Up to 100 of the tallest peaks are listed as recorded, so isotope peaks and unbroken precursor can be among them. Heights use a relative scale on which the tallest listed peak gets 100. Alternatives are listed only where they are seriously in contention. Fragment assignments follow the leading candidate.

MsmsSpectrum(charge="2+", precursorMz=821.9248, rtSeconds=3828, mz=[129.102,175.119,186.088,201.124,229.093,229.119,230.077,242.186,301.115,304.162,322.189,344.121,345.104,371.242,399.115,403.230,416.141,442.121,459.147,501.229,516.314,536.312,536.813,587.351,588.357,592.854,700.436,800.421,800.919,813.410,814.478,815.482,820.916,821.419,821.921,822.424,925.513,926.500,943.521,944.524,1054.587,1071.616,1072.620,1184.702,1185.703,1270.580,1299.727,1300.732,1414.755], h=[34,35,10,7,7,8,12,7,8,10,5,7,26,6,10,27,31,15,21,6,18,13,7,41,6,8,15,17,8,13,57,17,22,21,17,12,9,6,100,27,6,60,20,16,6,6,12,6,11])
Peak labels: y8 943.52, y9 1071.62, y7 814.48, y5 587.35, y1 175.12, y3 403.23, y8 13C 944.52, int. NDD 345.10, b4 459.15, y9 13C 1072.62, y4 516.31, p^2+ 821.92, y7 13C 815.48, y10 1184.70, b4-NH3 442.12, y6 700.44, y9^2+ 536.31, p-NH3^2+ 813.41, int. ND 230.08, y11 1299.73, p^2+ 13C 822.42, y12 1414.76, y2 304.16, y8-H2O 925.51, y10^2+ 592.85, int. DL 229.12, int. DL-CO 201.12, int. LK 242.19, y9^2+ 13C 536.81, b2 229.09, b3 344.12, y11 13C 1300.73, y10 13C 1185.70, y5 13C 588.36, y9-NH3 1054.59, y8-NH3 926.50
Peptide candidates:
1) (carb)-ANDDLKENIAIVER, probability 99%
Modifications: carbamylation on the N-terminus
Molecular formula: C68H115N21O26
Calculated mass: 1641.8322 Da
Mass error: +1.7 ppm
Share of listed intensity explained: 79%
Residues whose order the peaks leave open: A1-N2

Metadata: Sample: Homo sapiens. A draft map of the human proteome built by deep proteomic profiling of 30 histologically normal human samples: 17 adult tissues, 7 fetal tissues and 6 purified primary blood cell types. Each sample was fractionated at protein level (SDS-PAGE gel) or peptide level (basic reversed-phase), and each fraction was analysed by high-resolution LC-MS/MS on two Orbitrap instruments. Sample conditions: clinical group: histologically normal; time: fetal; material: heart; extract: basic reversed-phase peptide fractionation; method: basic reversed-phase fractionation, LTQ Orbitrap Elite; fraction: 08. Cleavage enzyme: trypsin. Precursors were fragmented using HCD.